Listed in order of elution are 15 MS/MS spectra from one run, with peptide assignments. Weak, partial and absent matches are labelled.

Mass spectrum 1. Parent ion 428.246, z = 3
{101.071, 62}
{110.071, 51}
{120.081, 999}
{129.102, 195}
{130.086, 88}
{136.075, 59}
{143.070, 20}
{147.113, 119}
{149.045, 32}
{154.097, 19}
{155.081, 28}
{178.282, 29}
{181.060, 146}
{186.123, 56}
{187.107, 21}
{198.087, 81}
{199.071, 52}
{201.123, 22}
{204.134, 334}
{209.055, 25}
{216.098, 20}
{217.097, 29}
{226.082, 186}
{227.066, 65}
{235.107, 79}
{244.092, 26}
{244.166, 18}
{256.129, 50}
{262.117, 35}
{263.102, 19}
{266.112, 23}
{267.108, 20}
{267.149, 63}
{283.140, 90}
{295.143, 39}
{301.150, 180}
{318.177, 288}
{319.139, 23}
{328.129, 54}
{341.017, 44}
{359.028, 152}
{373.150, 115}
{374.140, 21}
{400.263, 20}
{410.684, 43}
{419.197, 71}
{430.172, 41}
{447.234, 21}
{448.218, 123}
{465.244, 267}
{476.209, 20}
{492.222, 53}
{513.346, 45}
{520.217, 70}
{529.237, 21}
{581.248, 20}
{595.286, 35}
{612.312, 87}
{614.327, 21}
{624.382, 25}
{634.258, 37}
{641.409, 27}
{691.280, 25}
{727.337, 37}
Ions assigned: 147.11: y1 +K, 244.17: y2 +P, 400.26: y3 +R, 513.35: y4 +L, 641.41: y5 +Q, 430.17: b3 +YHE, 529.24: b4 +V, 129.10: y1-H2O, 130.09: y1-NH3, 624.38: y5-NH3, 101.07: Imm-Q, 110.07: Imm-H, 136.08: Imm-Y
Assignment: YHEVLQLRPK
Confidence: probable, 90%
Source protein: Platelet-derived growth factor C (PDGFC, Q9NRA1)
Observed mass: 1281.716 Da

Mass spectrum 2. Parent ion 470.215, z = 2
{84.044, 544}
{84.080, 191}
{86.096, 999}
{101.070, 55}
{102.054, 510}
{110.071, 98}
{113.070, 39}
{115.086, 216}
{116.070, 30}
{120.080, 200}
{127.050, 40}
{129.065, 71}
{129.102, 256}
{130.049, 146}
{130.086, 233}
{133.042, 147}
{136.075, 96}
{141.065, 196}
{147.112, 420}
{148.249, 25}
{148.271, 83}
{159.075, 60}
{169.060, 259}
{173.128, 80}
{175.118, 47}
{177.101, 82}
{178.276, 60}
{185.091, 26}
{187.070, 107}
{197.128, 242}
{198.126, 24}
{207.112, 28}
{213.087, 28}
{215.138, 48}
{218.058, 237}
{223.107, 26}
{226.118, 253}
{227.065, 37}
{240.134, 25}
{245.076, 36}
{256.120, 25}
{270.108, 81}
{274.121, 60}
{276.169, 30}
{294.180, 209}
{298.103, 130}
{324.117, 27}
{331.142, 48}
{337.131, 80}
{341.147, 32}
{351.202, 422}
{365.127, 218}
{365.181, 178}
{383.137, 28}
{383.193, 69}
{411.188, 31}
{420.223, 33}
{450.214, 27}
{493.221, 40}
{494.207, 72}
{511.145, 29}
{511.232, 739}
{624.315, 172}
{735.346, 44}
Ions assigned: 147.11: y1 +K, 294.18: y2 +F, 351.20: y3 +G, 511.23: y4 +C[Carbamidomethyl], 256.12: y4++, 624.32: y5 +I, 187.07: b2 +EG, 129.10: y1-H2O, 130.09: y1-NH3, 276.17: y2-H2O, 493.22: y4-H2O, 494.21: y4-NH3, 735.35: y6-H2O, 169.06: b2-H2O, 298.10: b3-H2O, 411.19: b4-H2O, 102.05: a1, 159.08: a2, 218.06: C[Carbamidomethyl]G internal, 274.12: IC[Carbamidomethyl] internal, 331.14: IC[Carbamidomethyl]G internal, 365.13: C[Carbamidomethyl]GF internal, 84.04: Imm-E-H2O, 84.08: Imm-K-NH3, 86.10: Imm-L/I, 120.08: Imm-F, 133.04: Imm-C(cam)
Assignment: EGEIC[Carbamidomethyl]GFK
Confidence: confident, 99%
Source protein: Calsyntenin-1 (CLSTN1, O94985)
Observed mass: 938.415 Da

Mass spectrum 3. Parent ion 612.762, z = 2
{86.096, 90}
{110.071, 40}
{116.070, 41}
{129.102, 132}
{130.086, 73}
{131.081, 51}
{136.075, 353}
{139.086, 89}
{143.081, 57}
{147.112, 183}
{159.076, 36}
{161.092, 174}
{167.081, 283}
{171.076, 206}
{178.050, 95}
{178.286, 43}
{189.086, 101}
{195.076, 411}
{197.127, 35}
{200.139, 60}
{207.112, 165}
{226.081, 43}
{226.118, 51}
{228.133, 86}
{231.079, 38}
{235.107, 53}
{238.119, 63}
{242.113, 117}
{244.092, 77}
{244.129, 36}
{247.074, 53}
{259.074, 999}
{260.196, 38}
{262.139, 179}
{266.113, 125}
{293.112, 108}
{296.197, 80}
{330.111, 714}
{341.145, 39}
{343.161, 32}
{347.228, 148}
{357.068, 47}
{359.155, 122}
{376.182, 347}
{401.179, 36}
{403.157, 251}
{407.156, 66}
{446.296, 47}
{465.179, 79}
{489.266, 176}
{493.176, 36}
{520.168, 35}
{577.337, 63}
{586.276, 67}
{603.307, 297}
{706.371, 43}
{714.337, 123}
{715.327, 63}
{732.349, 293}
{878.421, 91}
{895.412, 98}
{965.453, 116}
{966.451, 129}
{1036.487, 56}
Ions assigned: 147.11: y1 +K, 262.14: y2 +D, 376.18: y3 +N, 489.27: y4 +L, 603.31: y5 +N, 732.35: y6 +E, 895.41: y7 +Y, 966.45: y8 +A, 259.07: b2 +[Gln->pyro-Glu]-QM[Oxidation], 330.11: b3 +A, 493.18: b4 +Y, 129.10: y1-H2O, 130.09: y1-NH3, 244.13: y2-H2O, 359.16: y3-NH3, 586.28: y5-NH3, 714.34: y6-H2O, 715.33: y6-NH3, 195.08: b2-CH4SO, 266.11: b3-CH4SO, 231.08: a2, 465.18: a4, 200.14: NL-CO internal, 207.11: AY-CO internal, 226.08: EN-H2O internal, 228.13: NL internal, 235.11: AY internal, 244.09: EN internal, 293.11: YE internal, 343.16: LND internal, 407.16: YEN internal, 86.10: Imm-L/I, 136.08: Imm-Y
Assignment: [Gln->pyro-Glu]-QM[Oxidation]AYENLNDK
Confidence: confident, 99%
Source protein: Secretogranin-2 (SCG2, P13521)
Observed mass: 1223.509 Da

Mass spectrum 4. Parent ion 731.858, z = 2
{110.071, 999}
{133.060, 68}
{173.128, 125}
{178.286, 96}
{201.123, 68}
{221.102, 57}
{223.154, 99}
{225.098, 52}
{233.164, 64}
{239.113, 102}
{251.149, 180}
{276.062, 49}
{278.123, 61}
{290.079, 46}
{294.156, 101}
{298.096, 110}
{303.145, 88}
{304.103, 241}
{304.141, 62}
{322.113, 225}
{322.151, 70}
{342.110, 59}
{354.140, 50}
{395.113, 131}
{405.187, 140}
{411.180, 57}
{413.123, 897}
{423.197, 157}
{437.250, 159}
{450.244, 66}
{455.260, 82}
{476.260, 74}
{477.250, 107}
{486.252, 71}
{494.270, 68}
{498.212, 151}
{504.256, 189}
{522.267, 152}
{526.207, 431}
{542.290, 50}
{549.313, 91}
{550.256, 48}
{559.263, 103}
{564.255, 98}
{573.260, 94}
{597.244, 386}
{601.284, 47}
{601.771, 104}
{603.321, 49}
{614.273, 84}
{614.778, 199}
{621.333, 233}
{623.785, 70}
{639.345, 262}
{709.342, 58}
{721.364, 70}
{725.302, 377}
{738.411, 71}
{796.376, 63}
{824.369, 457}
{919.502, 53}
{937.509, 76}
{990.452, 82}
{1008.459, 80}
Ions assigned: 450.24: y3 +FQR, 725.30: y5 +DC[Carbamidomethyl], 542.29: b6, 738.41: b8 +VP
Assignment: TGGTPKVPDC[Carbamidomethyl]FQR
Confidence: likely, 70%
Not ruled out: TGGTPKPVDC[Carbamidomethyl]FQR (unlikely, 20%)
Two adjacent residues could be the other way round.
Observed mass: 1461.701 Da

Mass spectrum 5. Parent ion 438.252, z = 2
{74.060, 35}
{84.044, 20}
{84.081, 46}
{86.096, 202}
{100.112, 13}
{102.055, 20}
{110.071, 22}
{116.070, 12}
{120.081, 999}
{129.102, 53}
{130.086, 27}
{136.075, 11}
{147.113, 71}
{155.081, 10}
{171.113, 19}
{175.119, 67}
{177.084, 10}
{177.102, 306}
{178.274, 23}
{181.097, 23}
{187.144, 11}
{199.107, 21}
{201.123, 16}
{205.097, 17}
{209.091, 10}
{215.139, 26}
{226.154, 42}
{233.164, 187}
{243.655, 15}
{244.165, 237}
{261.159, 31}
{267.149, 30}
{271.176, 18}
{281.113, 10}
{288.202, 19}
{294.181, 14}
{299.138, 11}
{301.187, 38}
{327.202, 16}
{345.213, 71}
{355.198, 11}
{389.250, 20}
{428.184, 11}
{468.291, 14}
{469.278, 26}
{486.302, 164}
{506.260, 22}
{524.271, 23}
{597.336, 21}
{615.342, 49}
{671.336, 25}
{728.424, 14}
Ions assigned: 175.12: y1 +R, 288.20: y2 +L, 389.25: y3 +T, 486.30: y4 +P, 243.66: y4++, 615.34: y5 +E, 728.42: y6 +L, 261.16: b2 +FL, 271.18: y2-NH3, 468.29: y4-H2O, 469.28: y4-NH3, 597.34: y5-H2O, 233.16: a2, 171.11: PT-CO internal, 181.10: PT-H2O internal, 187.14: TL-CO internal, 199.11: PT internal, 215.14: TL internal, 74.06: Imm-T, 84.04: Imm-E-H2O, 86.10: Imm-L/I, 102.06: Imm-E, 120.08: Imm-F
Assignment: FLEPTLR
Confidence: probable, 95%
Source protein: Aspartate--tRNA ligase, cytoplasmic (DARS1, P14868)
Observed mass: 874.489 Da

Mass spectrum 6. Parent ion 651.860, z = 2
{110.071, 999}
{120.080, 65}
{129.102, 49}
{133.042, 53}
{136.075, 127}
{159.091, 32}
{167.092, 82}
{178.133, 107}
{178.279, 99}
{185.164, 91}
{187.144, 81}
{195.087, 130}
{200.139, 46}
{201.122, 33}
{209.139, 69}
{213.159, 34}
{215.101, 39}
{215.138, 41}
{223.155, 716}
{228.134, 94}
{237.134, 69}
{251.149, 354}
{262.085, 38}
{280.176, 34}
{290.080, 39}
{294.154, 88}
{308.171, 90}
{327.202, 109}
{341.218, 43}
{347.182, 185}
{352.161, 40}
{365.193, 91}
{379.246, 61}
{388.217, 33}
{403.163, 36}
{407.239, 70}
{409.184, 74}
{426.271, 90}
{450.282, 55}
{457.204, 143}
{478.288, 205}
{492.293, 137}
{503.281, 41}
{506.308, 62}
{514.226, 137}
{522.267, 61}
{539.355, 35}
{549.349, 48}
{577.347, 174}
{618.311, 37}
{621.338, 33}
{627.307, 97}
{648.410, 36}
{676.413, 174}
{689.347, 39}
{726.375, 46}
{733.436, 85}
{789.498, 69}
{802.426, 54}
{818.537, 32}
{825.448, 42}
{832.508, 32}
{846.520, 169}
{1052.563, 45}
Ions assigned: none
Assignment: unassigned
Observed mass: 1301.705 Da

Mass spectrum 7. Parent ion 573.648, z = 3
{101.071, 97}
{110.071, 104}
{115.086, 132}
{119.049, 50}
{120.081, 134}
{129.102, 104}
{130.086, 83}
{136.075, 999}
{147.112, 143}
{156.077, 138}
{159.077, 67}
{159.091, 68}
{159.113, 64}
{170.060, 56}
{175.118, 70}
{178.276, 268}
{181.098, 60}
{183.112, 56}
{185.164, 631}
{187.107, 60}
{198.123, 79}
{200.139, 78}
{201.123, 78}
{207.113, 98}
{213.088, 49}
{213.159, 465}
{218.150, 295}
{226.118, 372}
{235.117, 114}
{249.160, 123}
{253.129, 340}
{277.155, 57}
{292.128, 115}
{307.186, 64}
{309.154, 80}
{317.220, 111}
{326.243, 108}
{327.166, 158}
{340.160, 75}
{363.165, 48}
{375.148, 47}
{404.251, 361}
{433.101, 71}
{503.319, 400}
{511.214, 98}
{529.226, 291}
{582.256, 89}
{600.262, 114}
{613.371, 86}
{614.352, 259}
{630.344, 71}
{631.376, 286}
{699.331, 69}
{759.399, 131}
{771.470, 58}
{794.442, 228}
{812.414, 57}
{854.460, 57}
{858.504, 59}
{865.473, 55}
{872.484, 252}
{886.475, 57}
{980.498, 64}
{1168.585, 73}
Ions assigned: 147.11: y1 +K, 218.15: y2 +A, 317.22: y3 +V, 159.11: y3++, 404.25: y4 +S, 503.32: y5 +V, 631.38: y6 +Q, 794.44: y7 +Y, 865.47: y8 +A, 980.50: y9 +D, 1168.59: y11 +TS, 213.16: b2 +VI, 326.24: b3 +L, 854.46: b8, 129.10: y1-H2O, 130.09: y1-NH3, 200.14: y2-H2O, 201.12: y2-NH3, 613.37: y6-H2O, 614.35: y6-NH3, 307.19: y6-H2O++, 185.16: a2, 187.11: VS internal, 198.12: PQ-CO internal, 226.12: PQ internal, 292.13: YQ internal, 309.15: PQT-H2O internal, 327.17: PQT internal, 363.17: AYQ internal, 375.15: TSDA internal, 529.23: PQTSD internal, 600.26: PQTSDA internal, 101.07: Imm-Q, 136.08: Imm-Y
Assignment: VILPQTSDAYQVSVAK
Confidence: confident, 99%
Source protein: Adhesion G-protein coupled receptor G6 (ADGRG6, Q86SQ4)
Observed mass: 1717.922 Da

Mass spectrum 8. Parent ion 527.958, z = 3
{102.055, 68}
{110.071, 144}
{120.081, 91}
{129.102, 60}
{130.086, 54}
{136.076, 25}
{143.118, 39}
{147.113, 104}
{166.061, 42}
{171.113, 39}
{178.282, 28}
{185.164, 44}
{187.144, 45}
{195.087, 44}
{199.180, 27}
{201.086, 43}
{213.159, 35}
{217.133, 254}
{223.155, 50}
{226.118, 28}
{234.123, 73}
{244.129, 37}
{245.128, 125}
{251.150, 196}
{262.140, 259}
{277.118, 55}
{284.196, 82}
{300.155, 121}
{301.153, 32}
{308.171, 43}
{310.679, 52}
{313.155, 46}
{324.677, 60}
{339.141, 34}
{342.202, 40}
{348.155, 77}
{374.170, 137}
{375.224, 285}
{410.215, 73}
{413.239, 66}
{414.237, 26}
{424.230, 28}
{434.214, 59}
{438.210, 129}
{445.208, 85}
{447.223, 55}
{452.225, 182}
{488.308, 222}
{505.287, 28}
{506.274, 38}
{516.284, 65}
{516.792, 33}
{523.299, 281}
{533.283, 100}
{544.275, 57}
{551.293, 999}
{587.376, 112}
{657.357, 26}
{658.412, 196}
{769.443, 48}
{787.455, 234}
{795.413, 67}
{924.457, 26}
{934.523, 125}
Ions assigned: 147.11: y1 +K, 262.14: y2 +D, 375.22: y3 +L, 488.31: y4 +I, 587.38: y5 +V, 658.41: y6 +A, 787.46: y7 +E, 934.52: y8 +F, 251.15: b2 +LH, 308.17: b3 +G, 452.23: b5 +SG, 551.29: b6 +V, 324.68: b7++ +P, 795.41: b8 +F, 924.46: b9 +E, 129.10: y1-H2O, 130.09: y1-NH3, 244.13: y2-H2O, 769.44: y7-H2O, 657.36: y13-H2O++, 434.21: b5-H2O, 533.28: b6-H2O, 223.16: a2, 424.23: a5, 523.30: a6, 143.12: AV-CO internal, 171.11: AV internal, 185.16: VI-CO internal, 195.09: HG internal, 201.09: EA internal, 213.16: VI internal, 217.13: PF-CO internal, 245.13: PF internal, 277.12: FE internal, 284.20: AVI internal, 300.16: EAV internal, 339.14: HGSG internal, 342.20: ILD internal, 348.16: FEA internal, 374.17: PFE internal, 413.24: EAVI internal, 445.21: PFEA internal, 447.22: FEAV internal, 544.28: PFEAV internal, 102.06: Imm-E, 110.07: Imm-H, 120.08: Imm-F
Assignment: LHGSGVPFEAVILDK
Confidence: confident, 99%
Source protein: Calsyntenin-3 (CLSTN3, Q9BQT9)
Observed mass: 1580.852 Da

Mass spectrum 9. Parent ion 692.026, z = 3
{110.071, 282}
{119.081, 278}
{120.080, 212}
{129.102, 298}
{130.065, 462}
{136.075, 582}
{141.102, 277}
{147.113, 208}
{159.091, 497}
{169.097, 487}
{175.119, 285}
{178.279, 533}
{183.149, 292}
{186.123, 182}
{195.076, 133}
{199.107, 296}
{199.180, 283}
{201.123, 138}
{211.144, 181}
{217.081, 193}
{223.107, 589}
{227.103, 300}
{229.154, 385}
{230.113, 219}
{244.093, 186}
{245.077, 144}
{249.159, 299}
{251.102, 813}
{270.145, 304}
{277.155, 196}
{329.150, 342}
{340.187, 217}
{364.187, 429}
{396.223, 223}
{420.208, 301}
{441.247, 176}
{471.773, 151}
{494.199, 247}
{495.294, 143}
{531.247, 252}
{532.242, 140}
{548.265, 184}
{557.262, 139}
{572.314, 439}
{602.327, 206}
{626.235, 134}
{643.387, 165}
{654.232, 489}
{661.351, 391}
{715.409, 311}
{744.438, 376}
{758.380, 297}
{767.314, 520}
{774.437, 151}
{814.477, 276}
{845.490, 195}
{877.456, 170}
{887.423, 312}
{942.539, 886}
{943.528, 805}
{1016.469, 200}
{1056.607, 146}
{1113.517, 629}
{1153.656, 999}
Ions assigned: 175.12: y1 +R, 643.39: y5, 744.44: y6 +T, 845.49: y7 +T, 942.54: y8 +P, 471.77: y8++, 758.38: y13++
Assignment: ASSSILIDESEPTTNIQIR
Confidence: probable, 90%
Source protein: NSFL1 cofactor p47 (NSFL1C, Q9UNZ2)
Observed mass: 2073.056 Da

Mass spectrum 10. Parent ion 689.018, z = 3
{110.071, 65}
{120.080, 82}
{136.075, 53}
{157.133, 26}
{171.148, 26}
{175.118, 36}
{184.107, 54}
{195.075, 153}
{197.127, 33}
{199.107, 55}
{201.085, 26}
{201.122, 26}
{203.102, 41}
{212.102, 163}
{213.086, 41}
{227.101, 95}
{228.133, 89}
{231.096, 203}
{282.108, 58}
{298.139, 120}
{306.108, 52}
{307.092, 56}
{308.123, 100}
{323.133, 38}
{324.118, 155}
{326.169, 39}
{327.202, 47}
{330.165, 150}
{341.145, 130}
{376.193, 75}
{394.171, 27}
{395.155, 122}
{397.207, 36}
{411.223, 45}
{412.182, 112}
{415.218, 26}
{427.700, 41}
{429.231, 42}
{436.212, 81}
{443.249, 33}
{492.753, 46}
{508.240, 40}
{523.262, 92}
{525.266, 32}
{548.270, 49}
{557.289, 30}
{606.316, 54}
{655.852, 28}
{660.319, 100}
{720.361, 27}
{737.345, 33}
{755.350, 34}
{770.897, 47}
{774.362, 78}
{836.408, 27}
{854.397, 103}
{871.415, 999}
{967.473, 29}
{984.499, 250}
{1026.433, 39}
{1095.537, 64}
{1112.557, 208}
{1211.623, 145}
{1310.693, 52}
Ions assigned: 175.12: y1 +R, 376.19: y3 +SN, 523.26: y4 +F, 660.32: y5 +H, 774.36: y6 +N, 871.42: y7 +P, 436.21: y7++, 984.50: y8 +L, 492.75: y8++, 1112.56: y9 +Q, 1211.62: y10 +V, 606.32: y10++, 1310.69: y11 +V, 655.85: y11++, 770.90: y13++ +TE, 212.10: b2 +NP, 341.15: b3 +E, 412.18: b4 +A, 525.27: b5 +I, 755.35: b7 +TE, 427.70: y7-NH3++, 967.47: y8-NH3, 1095.54: y9-NH3, 548.27: y9-NH3++, 195.08: b2-NH3, 323.13: b3-H2O, 324.12: b3-NH3, 394.17: b4-H2O, 395.16: b4-NH3, 508.24: b5-NH3, 737.35: b7-H2O, 836.41: b8-H2O, 184.11: a2, 199.11: PE-CO internal, 201.09: EA internal, 203.10: TE-CO internal, 213.09: TE-H2O internal, 227.10: PE internal, 228.13: VQ internal, 231.10: TE internal, 298.14: PEA internal, 327.20: VVQ internal, 330.17: TEV internal, 411.22: PEAI internal, 415.22: EAIT internal, 429.23: TEVV internal, 443.25: ITEV internal, 110.07: Imm-H, 120.08: Imm-F
Assignment: NPEAITEVVQLPNHFSNR
Confidence: confident, 99%
Source protein: Stanniocalcin-1 (STC1, P52823)
Observed mass: 2064.032 Da

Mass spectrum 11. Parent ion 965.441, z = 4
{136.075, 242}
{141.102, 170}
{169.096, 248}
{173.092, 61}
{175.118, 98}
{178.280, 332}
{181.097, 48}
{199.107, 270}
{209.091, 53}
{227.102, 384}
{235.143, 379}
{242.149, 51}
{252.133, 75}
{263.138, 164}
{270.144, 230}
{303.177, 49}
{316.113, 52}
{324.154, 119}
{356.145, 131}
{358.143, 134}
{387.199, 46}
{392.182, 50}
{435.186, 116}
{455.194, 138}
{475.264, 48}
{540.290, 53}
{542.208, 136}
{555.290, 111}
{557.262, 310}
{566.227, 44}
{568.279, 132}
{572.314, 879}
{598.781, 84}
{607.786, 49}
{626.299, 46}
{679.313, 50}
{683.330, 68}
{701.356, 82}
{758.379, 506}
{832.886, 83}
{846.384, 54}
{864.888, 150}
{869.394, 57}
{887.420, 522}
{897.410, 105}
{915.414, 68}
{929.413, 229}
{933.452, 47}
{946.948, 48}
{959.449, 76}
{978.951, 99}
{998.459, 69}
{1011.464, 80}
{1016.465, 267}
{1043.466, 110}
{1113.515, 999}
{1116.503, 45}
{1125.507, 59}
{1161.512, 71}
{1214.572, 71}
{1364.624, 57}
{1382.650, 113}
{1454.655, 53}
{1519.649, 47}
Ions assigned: 175.12: y1 +R, 303.18: y2 +Q, 475.26: y4 +AT, 572.31: y5 +P, 701.36: y6 +E, 758.38: y7 +G, 887.42: y8 +E, 557.26: y10++ +PE, 1214.57: y11 +T, 607.79: y11++, 1382.65: y13 +PA, 263.14: b2 +YV, 392.18: b3 +E, 959.45: b8, 1016.47: b9 +G, 1113.52: b10 +P, 387.20: y3-NH3, 555.29: y5-NH3, 598.78: y11-H2O++, 568.28: b5-H2O, 998.46: b9-H2O, 235.14: a2, 141.10: PA-CO internal, 169.10: PA internal, 173.09: AT internal, 181.10: TP-H2O internal, 199.11: TP internal, 209.09: EP-H2O internal, 227.10: EP internal, 252.13: PAT-H2O internal, 270.14: PAT internal, 316.11: EEG internal, 324.15: EPP internal, 356.15: PEE internal, 358.14: PEM internal, 455.19: PPEM internal, 542.21: PEEGE internal, 136.08: Imm-Y
Assignment: YVEPPEMIGPM[Oxidation]RPEQFSDEVEPATPEEGEPATQR
Confidence: likely, 65%
Not ruled out: YVEPPEM[Oxidation]IGPMRPEQFSDEVEPATPEEGEPATQR (unlikely, 25%)
The doubt is over which residue is modified.
Observed mass: 3857.735 Da

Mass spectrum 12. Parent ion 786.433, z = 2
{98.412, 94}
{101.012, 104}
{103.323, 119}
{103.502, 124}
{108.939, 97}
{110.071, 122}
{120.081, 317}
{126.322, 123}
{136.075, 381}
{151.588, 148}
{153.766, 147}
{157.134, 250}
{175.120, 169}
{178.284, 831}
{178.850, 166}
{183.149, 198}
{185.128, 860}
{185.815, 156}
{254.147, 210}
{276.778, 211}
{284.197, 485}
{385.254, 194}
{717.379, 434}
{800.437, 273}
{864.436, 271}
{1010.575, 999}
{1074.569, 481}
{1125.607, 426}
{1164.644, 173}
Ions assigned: 175.12: y1 +R, 385.25: y3 +PI, 717.38: y6 +GM[Oxidation]Q, 864.44: y7 +F, 1074.57: y9 +PL, 185.13: b2 +LA, 284.20: b3 +V, 800.44: y7-CH4SO, 1010.58: y9-CH4SO, 1125.61: y10-CH4SO, 157.13: a2, 120.08: Imm-F
Assignment: LAVVDPLFGM[Oxidation]QPIR
Confidence: confident, 99%
Source protein: Asparagine synthetase [glutamine-hydrolyzing] (ASNS, P08243)
Observed mass: 1570.851 Da

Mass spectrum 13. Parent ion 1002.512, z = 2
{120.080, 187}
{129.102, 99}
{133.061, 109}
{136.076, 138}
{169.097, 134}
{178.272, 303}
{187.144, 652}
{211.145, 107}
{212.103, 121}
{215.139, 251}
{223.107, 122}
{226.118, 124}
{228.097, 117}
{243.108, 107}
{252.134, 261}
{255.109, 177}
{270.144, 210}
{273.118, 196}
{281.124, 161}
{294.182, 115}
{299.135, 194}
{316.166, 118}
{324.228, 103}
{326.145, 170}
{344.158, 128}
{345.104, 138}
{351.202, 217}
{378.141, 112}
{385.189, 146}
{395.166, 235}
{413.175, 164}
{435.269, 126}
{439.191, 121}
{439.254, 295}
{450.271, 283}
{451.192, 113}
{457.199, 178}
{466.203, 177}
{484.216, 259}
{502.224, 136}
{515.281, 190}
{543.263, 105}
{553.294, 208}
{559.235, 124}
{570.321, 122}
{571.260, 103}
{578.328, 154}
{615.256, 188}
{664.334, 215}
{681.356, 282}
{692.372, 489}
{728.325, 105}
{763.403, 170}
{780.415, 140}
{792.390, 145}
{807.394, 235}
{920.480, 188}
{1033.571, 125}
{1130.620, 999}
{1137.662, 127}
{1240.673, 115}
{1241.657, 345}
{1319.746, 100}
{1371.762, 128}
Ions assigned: 294.18: y2 +FK, 351.20: y3 +G, 450.27: y4 +V, 578.33: y5 +Q, 692.37: y6 +N, 807.39: y7 +D, 920.48: y8 +L, 1033.57: y9 +L, 1130.62: y10 +P, 1371.76: y12 +LQ, 273.12: b4, 344.16: b5 +A, 502.22: b7 +SA, 129.10: y1-H2O, 1240.67: y11-H2O, 1241.66: y11-NH3, 255.11: b4-H2O, 326.15: b5-H2O, 413.18: b6-H2O, 484.22: b7-H2O, 615.26: b8-H2O, 211.15: PL internal, 226.12: QP internal, 243.11: NQ internal, 316.17: AML internal, 324.23: PLL internal, 439.25: PLLD internal, 553.29: PLLDN internal, 681.36: PLLDNQ internal, 120.08: Imm-F
Assignment: AGGSASAMLQPLLDNQVGFK
Confidence: confident, 99%
Source protein: Proteasome subunit beta type-1 (PSMB1, P20618)
Observed mass: 2003.009 Da

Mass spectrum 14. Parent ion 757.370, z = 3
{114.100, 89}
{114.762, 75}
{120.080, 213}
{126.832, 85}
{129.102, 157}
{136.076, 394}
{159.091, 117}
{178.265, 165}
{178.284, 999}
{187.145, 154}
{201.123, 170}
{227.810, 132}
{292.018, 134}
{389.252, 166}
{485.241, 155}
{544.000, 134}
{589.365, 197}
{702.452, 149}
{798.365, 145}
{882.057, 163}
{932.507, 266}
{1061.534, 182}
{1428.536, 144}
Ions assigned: 389.25: y3 +TIR, 589.37: y5 +TV, 702.45: y6 +L, 932.51: y8 +DD, 485.24: b4-H2O, 136.08: Imm-Y, 159.09: Imm-W
Assignment: EPLYYWQQTEDDLTVTIR
Confidence: probable, 90%
Source protein: NudC domain-containing protein 1 (NUDCD1, Q96RS6)
Observed mass: 2269.088 Da

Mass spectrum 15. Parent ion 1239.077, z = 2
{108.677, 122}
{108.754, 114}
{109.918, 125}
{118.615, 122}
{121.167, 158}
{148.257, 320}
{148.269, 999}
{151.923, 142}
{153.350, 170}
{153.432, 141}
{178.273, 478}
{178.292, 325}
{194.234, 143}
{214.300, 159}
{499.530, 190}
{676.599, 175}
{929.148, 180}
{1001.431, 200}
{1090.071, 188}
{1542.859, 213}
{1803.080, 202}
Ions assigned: none
Assignment: no confident match
Observed mass: 2476.139 Da

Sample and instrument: The sample derives from Homo sapiens. Conditioned media from leader and follower cultures; label-free LC-MS/MS proteomics on Orbitrap Fusion Lumos, searched against human UniProtKB/Swiss-Prot. Sample conditions: material: conditioned medium; strain: leader subpopulation. Proteolytic enzyme: trypsin. MS/MS on Thermo Orbitrap Fusion Lumos Tribrid, fragmentation by HCD.